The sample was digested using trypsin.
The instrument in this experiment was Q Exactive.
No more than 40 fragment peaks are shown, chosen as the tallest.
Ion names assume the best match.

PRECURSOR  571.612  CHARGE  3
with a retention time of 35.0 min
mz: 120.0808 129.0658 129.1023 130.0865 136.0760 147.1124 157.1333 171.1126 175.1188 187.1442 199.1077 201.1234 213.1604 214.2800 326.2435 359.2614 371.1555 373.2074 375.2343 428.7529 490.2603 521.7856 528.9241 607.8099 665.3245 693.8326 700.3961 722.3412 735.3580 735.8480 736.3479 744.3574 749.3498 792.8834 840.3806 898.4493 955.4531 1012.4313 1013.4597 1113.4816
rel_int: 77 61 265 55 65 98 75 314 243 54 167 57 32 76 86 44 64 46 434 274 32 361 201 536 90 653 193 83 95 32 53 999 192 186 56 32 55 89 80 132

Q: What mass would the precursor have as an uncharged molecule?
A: Subtract 1.00728 from the m/z and multiply the result by 3: 1711.814 Da.

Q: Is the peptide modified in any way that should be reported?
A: Negative.

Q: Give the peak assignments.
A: [(129.0658, "b2"), (171.1126, "PT-28 internal"), (175.1188, "y1"), (199.1077, "PT internal"), (201.1234, "IS internal"), (371.1555, "PTGD internal"), (375.2343, "y3"), (428.7529, "y7^2"), (490.2603, "y4"), (521.7856, "y9^2"), (528.9241, "y15^3"), (607.8099, "y11^2"), (665.3245, "y12^2"), (693.8326, "y13^2"), (700.3961, "y6"), (735.3580, "y14-18^2"), (735.8480, "y14-17^2"), (736.3479, "y14-17^2 M+1"), (744.3574, "y14^2"), (792.8834, "y15^2")]

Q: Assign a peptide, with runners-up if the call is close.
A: GAPTGDGDADRPIDISR (secure)